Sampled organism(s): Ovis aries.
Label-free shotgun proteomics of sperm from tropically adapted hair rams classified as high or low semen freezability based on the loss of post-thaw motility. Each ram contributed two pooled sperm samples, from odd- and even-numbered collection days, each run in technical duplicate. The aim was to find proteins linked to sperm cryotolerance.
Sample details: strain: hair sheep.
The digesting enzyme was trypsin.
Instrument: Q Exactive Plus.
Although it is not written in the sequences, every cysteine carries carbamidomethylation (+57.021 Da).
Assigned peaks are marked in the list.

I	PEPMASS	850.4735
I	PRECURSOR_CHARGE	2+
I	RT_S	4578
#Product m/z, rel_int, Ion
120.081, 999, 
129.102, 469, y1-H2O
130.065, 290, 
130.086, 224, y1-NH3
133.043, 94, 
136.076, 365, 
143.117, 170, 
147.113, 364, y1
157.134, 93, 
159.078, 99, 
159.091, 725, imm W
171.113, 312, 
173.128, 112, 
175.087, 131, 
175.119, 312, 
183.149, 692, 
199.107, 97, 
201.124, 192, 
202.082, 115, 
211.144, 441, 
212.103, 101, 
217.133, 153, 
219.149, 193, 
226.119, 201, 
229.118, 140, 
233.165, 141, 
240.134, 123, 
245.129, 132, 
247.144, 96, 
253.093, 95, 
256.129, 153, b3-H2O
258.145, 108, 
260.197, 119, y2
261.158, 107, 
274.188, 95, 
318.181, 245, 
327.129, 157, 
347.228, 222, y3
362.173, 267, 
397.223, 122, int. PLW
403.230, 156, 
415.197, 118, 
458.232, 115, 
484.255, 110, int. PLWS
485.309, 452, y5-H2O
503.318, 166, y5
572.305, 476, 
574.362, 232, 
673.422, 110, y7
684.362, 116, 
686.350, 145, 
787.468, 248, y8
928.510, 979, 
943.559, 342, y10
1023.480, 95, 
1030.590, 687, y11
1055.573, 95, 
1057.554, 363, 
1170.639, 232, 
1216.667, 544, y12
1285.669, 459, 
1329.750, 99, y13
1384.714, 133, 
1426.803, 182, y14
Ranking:
- SSVPLWSGVNVAGVSLK: almost certain, 99%
Molecular formula: C77H126N20O23; Theoretical neutral mass: 1698.9305 Da; Explained intensity: 34%; Bonds covered: 11 of 16; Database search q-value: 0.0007; Protein match: Lactate dehydrogenase C (LDHC, A0AC11EIN3); Protein positions: 196-212; Organism: Ovis aries; Cleavage: one end was not made by the enzyme; Order not fixed by the main ion series: S1-V3, G8-V9, V11-A12, G13-V14